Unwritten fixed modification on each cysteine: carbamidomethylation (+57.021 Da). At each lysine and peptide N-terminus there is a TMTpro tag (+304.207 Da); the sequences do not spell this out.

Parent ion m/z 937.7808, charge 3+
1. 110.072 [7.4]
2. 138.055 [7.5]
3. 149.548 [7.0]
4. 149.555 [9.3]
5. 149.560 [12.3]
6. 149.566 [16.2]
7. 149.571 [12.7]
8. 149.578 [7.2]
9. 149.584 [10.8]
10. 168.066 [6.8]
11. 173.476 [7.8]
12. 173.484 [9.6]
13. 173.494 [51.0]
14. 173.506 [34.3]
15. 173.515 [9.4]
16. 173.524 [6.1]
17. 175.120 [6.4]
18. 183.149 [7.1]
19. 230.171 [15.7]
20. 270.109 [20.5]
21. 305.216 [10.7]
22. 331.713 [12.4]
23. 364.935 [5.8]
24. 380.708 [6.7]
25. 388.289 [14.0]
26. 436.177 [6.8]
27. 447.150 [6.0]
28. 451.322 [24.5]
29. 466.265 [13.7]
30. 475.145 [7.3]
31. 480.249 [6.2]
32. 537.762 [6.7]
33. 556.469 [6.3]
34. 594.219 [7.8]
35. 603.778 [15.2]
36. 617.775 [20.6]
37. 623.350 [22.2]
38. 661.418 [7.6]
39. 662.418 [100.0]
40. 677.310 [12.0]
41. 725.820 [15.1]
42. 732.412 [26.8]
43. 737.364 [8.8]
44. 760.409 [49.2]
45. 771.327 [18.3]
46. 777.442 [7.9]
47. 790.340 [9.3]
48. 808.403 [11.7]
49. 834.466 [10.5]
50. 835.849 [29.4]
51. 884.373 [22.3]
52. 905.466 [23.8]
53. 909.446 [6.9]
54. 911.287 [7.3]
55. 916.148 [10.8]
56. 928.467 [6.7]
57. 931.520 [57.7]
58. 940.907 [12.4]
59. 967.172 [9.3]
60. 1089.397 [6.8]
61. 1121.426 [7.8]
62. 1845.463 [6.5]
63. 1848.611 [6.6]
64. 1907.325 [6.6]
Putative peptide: GFNHPCGCFCEPLPGDPNK
Match probability: 0.99
Competing matches: n/a
Precursor error: -0.7 ppm
Intensity explained: 50%
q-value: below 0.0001
Source protein: StAR-related lipid transfer protein 5 (Stard5, Q9EPQ7)
Location: 151-169
Fragment ions: 451.322 [y1]; 662.418 [y3]; 331.713 [y3²⁺]; 777.442 [y4]; 834.466 [y5]; 931.520 [y6]; 466.265 [y6²⁺]; 623.350 [b3]; 760.409 [b4]; 380.708 [b4²⁺]; 537.762 [b7²⁺]; 617.775 [b8²⁺]; 771.327 [b10²⁺]; 835.849 [b11²⁺]; 884.373 [b12²⁺]; 732.412 [a4]; 270.109 [int PGD]; 475.145 [int PCGC]; 480.249 [int PLPGD]; 110.072 [immonium H]; 305.216 [whole tag]

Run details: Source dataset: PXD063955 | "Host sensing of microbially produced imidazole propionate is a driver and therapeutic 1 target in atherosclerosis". This one is from Mus musculus. The protein sample was treated with trypsin for digestion. The instrument in this experiment was Orbitrap Fusion; ions were fragmented by HCD.